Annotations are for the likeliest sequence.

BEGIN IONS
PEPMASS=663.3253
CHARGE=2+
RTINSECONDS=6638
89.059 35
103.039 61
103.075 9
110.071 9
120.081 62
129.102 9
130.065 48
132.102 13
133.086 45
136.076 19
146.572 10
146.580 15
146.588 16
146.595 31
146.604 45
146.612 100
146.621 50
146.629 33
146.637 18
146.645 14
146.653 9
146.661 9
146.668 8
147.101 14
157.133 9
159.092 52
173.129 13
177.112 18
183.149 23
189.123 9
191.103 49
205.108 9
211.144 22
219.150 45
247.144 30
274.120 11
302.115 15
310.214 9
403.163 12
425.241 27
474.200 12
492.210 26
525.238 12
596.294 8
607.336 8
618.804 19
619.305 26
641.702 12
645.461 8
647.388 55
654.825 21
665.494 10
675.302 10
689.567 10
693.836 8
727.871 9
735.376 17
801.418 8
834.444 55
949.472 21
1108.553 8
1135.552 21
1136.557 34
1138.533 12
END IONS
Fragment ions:
120.081 → imm F
834.444 → b7
159.092 → imm W
191.103 → y2
219.150 → a2
247.144 → b2
425.241 → int(DPLV)
492.210 → y4
1135.552 → b9
949.472 → b8
136.076 → imm Y
735.376 → b6
474.200 → y4-H2O
525.238 → b4
403.163 → int(DWT)
310.214 → int(PLV)
801.418 → y7
Call: FVYDPLVDWTA [almost certain, 99%]
Mods: none; Molecular formula: C65H88N12O18; Mass error: +1.6 ppm; Observed mass: 1324.636 Da

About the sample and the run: This one is from Homo sapiens. Sample details: run type: fraction series; strain: SK-N-MC expressing HLA-A*02:01; material: cells; health: Ewing sarcoma; treatment: interferon gamma; dose: 100 IU/mL; time: 24 h; extract: HLA class I peptides (bb7.2 immunoprecipitation); fraction: 10. The experiment did not involve protease digestion of the sample. The instrument was Orbitrap Fusion, and the fragmentation method was HCD.